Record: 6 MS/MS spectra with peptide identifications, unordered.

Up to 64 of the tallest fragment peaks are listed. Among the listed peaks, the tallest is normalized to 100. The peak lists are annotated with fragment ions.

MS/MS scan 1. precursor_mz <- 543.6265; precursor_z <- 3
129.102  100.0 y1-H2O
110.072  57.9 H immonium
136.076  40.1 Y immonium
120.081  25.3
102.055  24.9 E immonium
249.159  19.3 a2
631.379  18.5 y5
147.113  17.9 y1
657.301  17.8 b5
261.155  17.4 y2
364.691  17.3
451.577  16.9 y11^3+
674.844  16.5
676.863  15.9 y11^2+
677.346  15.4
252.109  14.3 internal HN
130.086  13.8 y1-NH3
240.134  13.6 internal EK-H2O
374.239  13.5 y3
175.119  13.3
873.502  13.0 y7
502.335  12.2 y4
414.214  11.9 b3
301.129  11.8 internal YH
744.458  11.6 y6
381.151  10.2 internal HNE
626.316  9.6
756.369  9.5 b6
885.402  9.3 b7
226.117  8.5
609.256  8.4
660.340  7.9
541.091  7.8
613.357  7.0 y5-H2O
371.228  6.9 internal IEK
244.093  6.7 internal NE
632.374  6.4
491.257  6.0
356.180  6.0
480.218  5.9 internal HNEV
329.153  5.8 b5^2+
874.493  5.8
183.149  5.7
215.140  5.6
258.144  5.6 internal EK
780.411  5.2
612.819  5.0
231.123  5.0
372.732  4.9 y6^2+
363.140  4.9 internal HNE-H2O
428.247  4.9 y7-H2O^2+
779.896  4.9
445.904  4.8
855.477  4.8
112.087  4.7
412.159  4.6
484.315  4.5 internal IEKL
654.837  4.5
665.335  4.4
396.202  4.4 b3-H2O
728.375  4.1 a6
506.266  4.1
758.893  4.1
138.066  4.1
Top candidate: LYHNEVEIEKLNK
Assignment confidence: 99%
Close rivals: none in contention
Formula: C73H117N19O23; Monoisotopic mass: 1627.8570 Da; Protein: Structural maintenance of chromosomes protein 1A (SMC1A, Q14683); Organism: Homo sapiens; Observed mass: 1627.858 Da

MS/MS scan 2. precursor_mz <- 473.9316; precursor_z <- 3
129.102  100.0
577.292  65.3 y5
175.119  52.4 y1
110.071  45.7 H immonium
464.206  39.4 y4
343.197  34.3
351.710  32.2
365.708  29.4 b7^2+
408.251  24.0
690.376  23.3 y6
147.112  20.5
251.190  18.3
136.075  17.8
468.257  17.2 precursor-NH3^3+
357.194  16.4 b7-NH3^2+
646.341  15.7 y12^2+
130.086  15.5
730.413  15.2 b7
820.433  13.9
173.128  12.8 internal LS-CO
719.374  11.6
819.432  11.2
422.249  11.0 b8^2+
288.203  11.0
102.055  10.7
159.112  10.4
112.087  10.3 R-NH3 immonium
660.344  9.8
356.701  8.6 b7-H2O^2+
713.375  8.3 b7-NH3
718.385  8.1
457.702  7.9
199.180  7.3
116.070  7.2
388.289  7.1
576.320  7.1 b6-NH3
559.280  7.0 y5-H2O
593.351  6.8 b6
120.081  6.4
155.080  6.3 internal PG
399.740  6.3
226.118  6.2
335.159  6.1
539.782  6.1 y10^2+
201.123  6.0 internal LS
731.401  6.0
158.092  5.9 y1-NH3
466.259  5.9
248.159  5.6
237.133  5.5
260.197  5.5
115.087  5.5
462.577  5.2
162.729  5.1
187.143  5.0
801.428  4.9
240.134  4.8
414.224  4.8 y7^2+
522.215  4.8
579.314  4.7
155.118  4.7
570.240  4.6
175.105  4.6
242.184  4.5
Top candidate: KGRPPGHILSSDR
Assignment confidence: 99%
Close rivals: none in contention
Formula: C60H102N22O18; Monoisotopic mass: 1418.7742 Da; Protein: Deoxynucleotidyltransferase terminal-interacting protein 1 (DNTTIP1, Q9H147); Organism: Homo sapiens; Observed mass: 1418.773 Da

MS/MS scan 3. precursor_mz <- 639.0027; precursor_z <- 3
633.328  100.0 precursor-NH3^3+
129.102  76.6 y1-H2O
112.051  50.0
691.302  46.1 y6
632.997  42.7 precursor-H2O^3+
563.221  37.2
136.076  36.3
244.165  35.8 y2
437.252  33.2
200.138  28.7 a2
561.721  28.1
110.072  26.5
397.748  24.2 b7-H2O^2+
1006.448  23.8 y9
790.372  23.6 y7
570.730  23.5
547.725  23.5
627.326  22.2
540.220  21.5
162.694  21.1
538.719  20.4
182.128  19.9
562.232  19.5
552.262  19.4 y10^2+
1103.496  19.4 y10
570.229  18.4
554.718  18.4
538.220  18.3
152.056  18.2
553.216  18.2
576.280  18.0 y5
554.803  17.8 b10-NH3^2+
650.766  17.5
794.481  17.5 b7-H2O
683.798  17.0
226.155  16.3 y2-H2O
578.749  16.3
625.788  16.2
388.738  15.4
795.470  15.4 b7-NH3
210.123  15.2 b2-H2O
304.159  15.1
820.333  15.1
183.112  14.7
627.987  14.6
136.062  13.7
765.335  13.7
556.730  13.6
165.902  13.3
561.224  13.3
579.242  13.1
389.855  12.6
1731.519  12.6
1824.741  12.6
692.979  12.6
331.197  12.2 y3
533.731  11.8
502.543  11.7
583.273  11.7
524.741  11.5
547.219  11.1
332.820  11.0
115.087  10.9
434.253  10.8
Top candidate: QVKKKAEPSEVDMNSPK
Assignment confidence: 90%
Close rivals: none in contention
Formula: C81H139N23O28S; Monoisotopic mass: 1913.9881 Da; Protein: Nucleolar RNA helicase 2 (DDX21, Q9NR30); Organism: Homo sapiens; Observed mass: 1913.986 Da

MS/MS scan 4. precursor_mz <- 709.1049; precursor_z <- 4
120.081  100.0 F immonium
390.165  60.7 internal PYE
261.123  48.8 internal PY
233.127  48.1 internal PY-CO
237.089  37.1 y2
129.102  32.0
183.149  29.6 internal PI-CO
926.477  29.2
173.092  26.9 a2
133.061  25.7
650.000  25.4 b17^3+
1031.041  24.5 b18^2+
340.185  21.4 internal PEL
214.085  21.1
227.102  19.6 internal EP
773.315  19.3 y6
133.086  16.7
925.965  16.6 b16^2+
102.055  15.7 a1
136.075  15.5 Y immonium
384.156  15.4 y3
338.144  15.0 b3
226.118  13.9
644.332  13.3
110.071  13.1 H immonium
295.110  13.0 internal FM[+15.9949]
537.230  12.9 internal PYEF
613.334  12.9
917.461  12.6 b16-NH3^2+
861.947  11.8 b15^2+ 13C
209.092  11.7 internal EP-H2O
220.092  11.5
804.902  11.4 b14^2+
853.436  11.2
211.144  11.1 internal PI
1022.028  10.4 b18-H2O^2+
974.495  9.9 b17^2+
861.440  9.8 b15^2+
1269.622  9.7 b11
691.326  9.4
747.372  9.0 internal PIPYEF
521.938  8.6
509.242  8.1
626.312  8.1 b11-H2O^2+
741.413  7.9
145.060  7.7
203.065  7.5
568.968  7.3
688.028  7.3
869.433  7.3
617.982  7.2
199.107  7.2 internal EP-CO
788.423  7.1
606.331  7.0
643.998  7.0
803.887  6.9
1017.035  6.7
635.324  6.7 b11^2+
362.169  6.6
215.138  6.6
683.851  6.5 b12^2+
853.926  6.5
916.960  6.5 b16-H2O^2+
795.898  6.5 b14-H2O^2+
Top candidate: EAHFVRTNGKEPELLEPIPYEFM[+15.9949]A
Assignment confidence: 90%
Close rivals: none in contention
Formula: C129H193N31O39S; Monoisotopic mass: 2832.3793 Da; Protein: Large ribosomal subunit protein eL21 (RPL21, P46778); Organism: Homo sapiens; Observed mass: 2832.390 Da

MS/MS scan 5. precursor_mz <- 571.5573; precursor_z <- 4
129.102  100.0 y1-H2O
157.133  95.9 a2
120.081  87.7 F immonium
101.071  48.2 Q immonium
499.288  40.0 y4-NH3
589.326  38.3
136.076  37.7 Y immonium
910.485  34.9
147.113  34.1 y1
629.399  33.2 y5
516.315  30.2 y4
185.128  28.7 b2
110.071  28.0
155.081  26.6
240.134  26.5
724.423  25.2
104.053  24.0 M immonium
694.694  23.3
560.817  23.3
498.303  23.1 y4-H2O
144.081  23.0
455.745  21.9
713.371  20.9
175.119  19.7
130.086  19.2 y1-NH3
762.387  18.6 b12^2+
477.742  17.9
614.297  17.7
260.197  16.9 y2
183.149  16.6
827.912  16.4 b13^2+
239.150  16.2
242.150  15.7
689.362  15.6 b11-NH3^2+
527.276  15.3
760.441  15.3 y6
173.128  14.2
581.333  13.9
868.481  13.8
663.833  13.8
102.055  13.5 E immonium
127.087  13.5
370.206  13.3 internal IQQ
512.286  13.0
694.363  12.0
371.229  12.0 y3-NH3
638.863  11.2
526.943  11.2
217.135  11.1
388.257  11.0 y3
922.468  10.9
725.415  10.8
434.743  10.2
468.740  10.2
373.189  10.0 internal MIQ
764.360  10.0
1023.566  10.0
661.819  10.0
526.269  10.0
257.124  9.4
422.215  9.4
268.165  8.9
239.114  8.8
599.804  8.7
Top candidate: ALQKYEKEKFEEMIQQIK
Assignment confidence: 90%
Close rivals: none in contention
Formula: C103H167N25O31S; Monoisotopic mass: 2282.1981 Da; Protein: T-complex protein 1 subunit epsilon (CCT5, P48643); Organism: Homo sapiens; Observed mass: 2282.200 Da

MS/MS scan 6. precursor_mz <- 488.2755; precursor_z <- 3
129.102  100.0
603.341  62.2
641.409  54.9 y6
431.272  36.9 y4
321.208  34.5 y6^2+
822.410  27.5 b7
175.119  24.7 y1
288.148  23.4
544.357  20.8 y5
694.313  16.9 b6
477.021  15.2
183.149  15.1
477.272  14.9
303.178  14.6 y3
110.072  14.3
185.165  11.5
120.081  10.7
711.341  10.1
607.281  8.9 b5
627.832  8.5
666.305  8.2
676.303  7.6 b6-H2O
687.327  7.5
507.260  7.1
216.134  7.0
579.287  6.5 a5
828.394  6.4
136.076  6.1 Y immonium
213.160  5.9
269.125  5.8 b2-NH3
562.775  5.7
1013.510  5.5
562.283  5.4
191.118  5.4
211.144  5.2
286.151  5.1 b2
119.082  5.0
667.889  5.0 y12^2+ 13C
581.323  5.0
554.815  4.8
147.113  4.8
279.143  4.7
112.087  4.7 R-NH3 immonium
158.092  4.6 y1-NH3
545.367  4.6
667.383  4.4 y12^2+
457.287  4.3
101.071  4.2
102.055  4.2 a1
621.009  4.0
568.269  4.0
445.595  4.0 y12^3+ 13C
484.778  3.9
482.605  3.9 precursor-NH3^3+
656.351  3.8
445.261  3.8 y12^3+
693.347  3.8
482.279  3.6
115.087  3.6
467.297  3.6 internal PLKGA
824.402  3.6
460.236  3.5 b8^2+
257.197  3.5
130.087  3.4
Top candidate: ERYSASKPLKGAR
Assignment confidence: 99%
Close rivals: none in contention
Formula: C63H107N21O19; Monoisotopic mass: 1461.8052 Da; Protein: Adenosylhomocysteinase (AHCY, P23526); Organism: Homo sapiens; Observed mass: 1461.805 Da

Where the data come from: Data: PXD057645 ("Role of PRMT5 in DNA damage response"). The sample was obtained from Homo sapiens. The proteins underwent trypsin digestion. Fragmentation by HCD; spectra measured on Orbitrap Exploris 240.